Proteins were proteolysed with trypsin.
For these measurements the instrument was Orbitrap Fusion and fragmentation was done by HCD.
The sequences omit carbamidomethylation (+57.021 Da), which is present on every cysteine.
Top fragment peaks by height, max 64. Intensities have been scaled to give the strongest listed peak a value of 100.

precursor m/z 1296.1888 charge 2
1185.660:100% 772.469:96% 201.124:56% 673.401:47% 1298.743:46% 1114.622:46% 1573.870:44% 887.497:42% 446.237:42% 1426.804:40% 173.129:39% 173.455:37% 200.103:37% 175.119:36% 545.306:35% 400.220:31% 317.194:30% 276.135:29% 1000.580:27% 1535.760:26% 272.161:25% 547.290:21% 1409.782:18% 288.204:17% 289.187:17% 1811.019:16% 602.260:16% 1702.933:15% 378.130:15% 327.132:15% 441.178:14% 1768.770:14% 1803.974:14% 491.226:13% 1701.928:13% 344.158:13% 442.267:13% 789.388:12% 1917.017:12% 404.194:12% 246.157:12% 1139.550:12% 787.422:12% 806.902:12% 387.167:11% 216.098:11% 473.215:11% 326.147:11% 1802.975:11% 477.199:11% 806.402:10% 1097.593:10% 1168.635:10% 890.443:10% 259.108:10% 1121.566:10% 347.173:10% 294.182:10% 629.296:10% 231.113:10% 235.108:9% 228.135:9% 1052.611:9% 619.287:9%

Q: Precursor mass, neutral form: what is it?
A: 2590.363 Da, which is the difference m/z − 1.00728 multiplied by 2.

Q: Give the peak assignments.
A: 173.129 a2, 175.119 y1, 200.103 internal AQ, 201.124 b2, 216.098 internal NT, 228.135 internal NL, 246.157 y2, 272.161 b3, 276.135 internal QF, 317.194 y3, 326.147 internal QNT-H2O, 344.158 internal QNT, 347.173 internal AQF, 400.220 b4, 404.194 internal QFQ, 442.267 internal DVKV, 446.237 y4, 491.226 internal FQNT, 545.306 y5, 547.290 b5, 673.401 y6, 772.469 y7, 789.388 b7, 887.497 y8, 890.443 b8, 1000.580 y9, 1097.593 y10-NH3, 1114.622 y10, 1168.635 y11-NH3, 1185.660 y11, 1298.743 y12, 1409.782 y13-NH3, 1426.804 y13, 1573.870 y14, 1701.928 y15, 1702.933 y15 isotope, 1802.975 y16, 1803.974 y16 isotope, 1917.017 y17

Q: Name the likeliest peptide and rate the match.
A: SLAQFQNTQFQIANLDVKVEAAR (prob. 99%)

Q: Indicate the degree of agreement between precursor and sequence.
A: Taking 1296.1825 as the calculated m/z, the error equals +4.9 ppm.

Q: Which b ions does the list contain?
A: b2, b3, b4, b5, b7 and b8.

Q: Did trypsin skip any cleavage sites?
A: 1: after K18.